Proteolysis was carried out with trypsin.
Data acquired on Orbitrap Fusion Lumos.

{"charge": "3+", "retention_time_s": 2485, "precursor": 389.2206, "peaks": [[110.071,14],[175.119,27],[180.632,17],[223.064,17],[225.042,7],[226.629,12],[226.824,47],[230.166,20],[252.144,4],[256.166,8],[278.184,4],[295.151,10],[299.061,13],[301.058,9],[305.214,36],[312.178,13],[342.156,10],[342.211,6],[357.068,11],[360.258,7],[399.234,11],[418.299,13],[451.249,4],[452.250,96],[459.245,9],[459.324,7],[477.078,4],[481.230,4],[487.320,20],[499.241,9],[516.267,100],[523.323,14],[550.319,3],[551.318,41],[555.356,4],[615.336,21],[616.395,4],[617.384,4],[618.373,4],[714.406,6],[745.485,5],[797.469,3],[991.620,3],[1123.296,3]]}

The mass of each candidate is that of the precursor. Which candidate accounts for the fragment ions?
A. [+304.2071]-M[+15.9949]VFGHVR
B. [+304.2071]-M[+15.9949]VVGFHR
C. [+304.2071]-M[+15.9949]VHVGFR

(B)

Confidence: secure
Matched peaks:
110.071	immonium H
175.119	y1
256.166	internal VVG
295.151	y2-17
305.214	intact tag
312.178	y2
342.156	internal GFH
452.250	b1
459.245	y3
487.320	b2-64
499.241	y4-17
516.267	y4
523.323	a2
551.318	b2
615.336	y5
714.406	y6